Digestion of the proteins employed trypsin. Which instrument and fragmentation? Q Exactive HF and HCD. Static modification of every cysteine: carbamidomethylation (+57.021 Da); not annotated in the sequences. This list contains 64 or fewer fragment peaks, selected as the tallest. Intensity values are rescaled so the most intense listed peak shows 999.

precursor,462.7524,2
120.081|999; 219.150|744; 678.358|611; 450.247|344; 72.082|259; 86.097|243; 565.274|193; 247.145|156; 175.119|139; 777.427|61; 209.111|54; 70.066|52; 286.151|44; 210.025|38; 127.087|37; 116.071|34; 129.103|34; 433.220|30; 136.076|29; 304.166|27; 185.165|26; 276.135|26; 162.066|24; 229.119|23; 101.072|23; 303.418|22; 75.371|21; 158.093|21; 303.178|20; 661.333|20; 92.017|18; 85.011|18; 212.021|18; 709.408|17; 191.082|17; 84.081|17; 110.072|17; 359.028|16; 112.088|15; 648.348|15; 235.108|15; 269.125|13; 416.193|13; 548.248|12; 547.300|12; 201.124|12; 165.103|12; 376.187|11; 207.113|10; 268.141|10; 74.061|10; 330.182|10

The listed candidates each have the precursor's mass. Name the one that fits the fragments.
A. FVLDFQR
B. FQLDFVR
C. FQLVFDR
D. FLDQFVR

A, namely FVLDFQR. The b and y ion matches total 7 for A, 3 for B, 3 for C and 3 for D.

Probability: 99%
Peaks accounted for: {"72.082": "V immonium", "86.097": "L/I immonium", "101.072": "Q immonium", "112.088": "R-NH3 immonium", "120.081": "F immonium", "158.093": "y1-NH3", "175.119": "y1", "201.124": "LD-CO internal", "219.150": "a2", "229.119": "LD internal", "247.145": "b2", "276.135": "FQ internal", "286.151": "y2-NH3", "303.178": "y2", "376.187": "LDF internal", "433.220": "y3-NH3", "450.247": "y3", "548.248": "y4-NH3", "565.274": "y4", "661.333": "y5-NH3", "678.358": "y5", "777.427": "y6"}